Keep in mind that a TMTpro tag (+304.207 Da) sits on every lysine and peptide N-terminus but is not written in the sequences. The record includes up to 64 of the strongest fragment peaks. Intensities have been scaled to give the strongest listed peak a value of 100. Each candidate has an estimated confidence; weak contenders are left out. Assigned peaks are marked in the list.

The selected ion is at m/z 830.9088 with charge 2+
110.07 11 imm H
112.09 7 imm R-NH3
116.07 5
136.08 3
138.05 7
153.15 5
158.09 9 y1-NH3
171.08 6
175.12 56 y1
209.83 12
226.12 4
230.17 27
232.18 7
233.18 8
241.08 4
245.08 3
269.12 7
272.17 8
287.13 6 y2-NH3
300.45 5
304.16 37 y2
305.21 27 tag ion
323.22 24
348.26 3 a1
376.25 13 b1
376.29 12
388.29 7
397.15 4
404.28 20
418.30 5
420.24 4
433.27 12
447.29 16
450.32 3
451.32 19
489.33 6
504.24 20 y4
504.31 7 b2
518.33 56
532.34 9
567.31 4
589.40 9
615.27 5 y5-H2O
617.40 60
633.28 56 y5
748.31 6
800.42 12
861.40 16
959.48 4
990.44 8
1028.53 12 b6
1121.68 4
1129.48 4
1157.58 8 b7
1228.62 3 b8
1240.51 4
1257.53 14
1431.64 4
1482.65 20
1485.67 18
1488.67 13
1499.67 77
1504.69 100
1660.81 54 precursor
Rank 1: AQH[Oxidation]ELEEAEER [fair, 70%] or none of these [speculative, 30%]

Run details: Species sampled: Homo sapiens. The proteins underwent trypsin digestion. For these measurements the instrument was Q Exactive HF-X. Processing: isotope clusters collapsed and converted to charge 1; other peaks left as measured.